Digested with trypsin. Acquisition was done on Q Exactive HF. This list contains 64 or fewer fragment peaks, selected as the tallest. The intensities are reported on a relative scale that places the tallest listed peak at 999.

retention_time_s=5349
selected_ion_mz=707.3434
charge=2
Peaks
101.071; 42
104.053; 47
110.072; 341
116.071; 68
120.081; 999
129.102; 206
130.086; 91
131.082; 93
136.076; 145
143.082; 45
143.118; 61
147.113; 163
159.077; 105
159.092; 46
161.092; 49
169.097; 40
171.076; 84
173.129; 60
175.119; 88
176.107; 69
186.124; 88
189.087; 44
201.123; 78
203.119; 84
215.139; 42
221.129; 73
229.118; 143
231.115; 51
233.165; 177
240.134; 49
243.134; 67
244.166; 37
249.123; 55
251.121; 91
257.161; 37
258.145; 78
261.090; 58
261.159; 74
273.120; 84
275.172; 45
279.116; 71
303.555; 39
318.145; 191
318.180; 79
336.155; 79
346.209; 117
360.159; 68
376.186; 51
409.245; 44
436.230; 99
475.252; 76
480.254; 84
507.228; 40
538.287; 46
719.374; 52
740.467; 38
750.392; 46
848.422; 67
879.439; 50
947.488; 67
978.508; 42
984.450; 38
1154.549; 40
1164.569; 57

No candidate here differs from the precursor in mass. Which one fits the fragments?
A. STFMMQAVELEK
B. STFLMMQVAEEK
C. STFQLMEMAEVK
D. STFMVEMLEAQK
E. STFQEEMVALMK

Answer: D, STFMVEMLEAQK.

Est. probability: 99%
What each peak is: 101.071 [imm. Q], 104.053 [imm. M], 120.081 [imm. F], 129.102 [y1-H2O], 130.086 [y1-NH3], 147.113 [y1], 161.092 [a2], 171.076 [b2-H2O], 189.087 [b2], 257.161 [y2-H2O], 258.145 [y2-NH3], 275.172 [y2], 318.145 [b3-H2O], 336.155 [b3], 346.209 [y3], 360.159 [int. MVE], 475.252 [y4], 507.228 [int. FMVE], 719.374 [y6], 848.422 [y7], 947.488 [y8]